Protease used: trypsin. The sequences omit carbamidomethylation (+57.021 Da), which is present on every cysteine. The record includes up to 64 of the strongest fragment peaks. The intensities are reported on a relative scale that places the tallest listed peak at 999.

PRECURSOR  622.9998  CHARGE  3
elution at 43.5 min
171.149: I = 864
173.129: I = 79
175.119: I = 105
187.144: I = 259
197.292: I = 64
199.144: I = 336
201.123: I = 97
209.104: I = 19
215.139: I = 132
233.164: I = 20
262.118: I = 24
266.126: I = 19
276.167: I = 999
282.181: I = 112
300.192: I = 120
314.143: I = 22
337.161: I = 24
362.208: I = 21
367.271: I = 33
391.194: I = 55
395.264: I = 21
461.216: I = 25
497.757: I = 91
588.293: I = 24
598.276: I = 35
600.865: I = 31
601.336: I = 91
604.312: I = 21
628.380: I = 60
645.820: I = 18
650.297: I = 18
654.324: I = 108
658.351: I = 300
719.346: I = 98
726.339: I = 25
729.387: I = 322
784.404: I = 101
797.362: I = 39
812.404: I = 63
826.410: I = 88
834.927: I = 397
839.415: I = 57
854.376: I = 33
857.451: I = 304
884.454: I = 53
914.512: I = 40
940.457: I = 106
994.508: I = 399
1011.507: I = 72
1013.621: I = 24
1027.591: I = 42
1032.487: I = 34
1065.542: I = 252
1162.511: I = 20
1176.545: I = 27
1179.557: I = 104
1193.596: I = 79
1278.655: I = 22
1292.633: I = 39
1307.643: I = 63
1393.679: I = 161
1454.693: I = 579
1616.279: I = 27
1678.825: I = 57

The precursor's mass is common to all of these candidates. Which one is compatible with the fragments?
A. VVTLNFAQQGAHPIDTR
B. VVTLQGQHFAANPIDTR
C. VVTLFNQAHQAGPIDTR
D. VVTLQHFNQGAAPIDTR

Choice C, VVTLFNQAHQAGPIDTR. Looking at matched b and y ions, we get 13 for A, 11 for B, 18 for C and 10 for D.

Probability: 99%
Peak assignments:
276.167 → y2
171.149 → a2
994.508 → y9
834.927 → y15++
199.144 → b2
729.387 → y7
857.451 → y8
658.351 → y6
187.144 → internal-TL-CO
1065.542 → y10
215.139 → internal-TL
300.192 → b3
282.181 → b3-H2O
654.324 → y12++
175.119 → y1
784.404 → y14++
719.346 → y13-NH3++
201.123 → internal-VT
497.757 → y9++
601.336 → y5
826.410 → y15-NH3++
1193.596 → y11
173.129 → internal-VT-CO
1307.643 → y12
391.194 → y3
884.454 → y16++
461.216 → internal-FNQA
337.161 → internal-QAH
588.293 → y11-H2O++
262.118 → internal-FN
314.143 → internal-NQA
395.264 → b4-H2O
362.208 → internal-TLF
266.126 → internal-HQ
209.104 → internal-AH
645.820 → y12-NH3++